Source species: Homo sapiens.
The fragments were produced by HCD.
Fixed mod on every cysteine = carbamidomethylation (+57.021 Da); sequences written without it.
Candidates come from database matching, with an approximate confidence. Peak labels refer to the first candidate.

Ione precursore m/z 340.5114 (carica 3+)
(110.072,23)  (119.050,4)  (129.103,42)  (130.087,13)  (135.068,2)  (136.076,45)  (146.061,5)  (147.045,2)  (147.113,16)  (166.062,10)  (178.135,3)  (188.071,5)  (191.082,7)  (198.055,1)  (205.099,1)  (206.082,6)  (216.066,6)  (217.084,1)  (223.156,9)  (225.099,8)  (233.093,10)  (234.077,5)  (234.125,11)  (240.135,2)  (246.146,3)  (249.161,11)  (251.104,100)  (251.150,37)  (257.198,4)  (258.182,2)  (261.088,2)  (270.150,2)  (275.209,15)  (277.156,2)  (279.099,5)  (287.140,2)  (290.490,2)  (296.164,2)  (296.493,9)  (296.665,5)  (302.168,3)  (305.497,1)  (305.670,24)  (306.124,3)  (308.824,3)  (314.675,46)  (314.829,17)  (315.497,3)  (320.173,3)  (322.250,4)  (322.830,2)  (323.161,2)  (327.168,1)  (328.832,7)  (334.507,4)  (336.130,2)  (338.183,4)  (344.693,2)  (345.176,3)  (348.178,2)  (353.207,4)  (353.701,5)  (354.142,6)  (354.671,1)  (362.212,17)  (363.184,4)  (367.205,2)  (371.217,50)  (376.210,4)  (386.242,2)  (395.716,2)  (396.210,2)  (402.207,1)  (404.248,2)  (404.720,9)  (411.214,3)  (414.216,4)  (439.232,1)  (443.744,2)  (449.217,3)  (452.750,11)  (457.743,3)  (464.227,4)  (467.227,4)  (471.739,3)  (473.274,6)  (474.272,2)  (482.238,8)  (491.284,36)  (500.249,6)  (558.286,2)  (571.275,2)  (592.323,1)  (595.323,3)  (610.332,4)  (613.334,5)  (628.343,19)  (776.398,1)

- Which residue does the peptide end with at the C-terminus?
  K = lysine.

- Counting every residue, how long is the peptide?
  8 residues in total.

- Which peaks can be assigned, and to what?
  y1 +K (147.11), y2 +K (275.21), y3 +E (404.25), y4 +S (491.28), y4(2+) (246.15), y5 +H (628.34), y5(2+) (314.68), y6(2+) +L (371.22), y7(2+) +Y (452.75), y7(3+) (302.17), b2 +DY (279.10), y1-H2O (129.10), y1-NH3 (130.09), y2-H2O (257.20), y2-NH3 (258.18), y3-H2O (386.24), y4-H2O (473.27), y5-H2O (610.33), y5-H2O(2+) (305.67), y6-H2O(2+) (362.21), y7-H2O(2+) (443.74), b2-H2O (261.09), a2 (251.10), precursor-H2O(3+) (334.51), internal SE (217.08), internal LH-CO (223.16), internal HS (225.10), internal YL-CO (249.16), internal LH (251.15), internal YL (277.16), internal LHS-H2O (320.17), internal SEK-H2O (327.17), internal HSE-H2O (336.13), internal LHS (338.18), internal SEK (345.18), internal HSE (354.14), internal YLH (414.22), internal LHSE (467.23), internal HSEK (482.24), H immonium (110.07), Y immonium (136.08)

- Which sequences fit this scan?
    DYLHSEKK (confidence 0.99)